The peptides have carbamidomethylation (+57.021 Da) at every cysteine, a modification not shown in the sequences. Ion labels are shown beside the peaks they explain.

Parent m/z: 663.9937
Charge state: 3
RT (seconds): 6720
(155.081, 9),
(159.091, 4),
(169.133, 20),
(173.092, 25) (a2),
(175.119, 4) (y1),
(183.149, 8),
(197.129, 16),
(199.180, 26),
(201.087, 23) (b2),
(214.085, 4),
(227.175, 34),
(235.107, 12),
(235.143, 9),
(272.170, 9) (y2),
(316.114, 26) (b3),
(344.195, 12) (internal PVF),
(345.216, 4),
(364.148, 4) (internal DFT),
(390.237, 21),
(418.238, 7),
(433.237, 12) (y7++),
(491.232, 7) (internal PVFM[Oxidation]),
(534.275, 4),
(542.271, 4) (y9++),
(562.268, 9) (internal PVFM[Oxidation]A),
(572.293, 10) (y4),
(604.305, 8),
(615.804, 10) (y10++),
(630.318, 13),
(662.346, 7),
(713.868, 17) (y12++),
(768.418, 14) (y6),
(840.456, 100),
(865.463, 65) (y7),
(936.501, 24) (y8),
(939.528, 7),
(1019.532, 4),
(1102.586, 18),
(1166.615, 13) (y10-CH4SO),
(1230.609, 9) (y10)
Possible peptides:
1. AEDFTPVFM[Oxidation]APPVHYPR: strong
Modified residues: oxidation on M9 | Cleavages seen: 11 of 16 | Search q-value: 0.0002 | Protein's organism: Mus musculus | Observed mass: 1988.959 Da | Residues the ladder does not order: A1-E2, F4-T5, P6-V7, P12-V13, H14-Y15

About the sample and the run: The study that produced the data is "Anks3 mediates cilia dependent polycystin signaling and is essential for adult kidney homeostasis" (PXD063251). The sample was sourced from Mus musculus. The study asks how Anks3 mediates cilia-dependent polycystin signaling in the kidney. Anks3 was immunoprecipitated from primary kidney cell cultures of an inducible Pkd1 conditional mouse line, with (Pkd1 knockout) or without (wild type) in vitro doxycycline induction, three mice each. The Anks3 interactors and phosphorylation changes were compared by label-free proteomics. Sample conditions: strain: Pkd1 flox/flox; Pax8rtTA; TetOCre; material: primary kidney cell culture; extract: anti-Anks3 immunoprecipitate, 75 kDa gel band. Digest: trypsin. Analysis was carried out on Q Exactive Plus.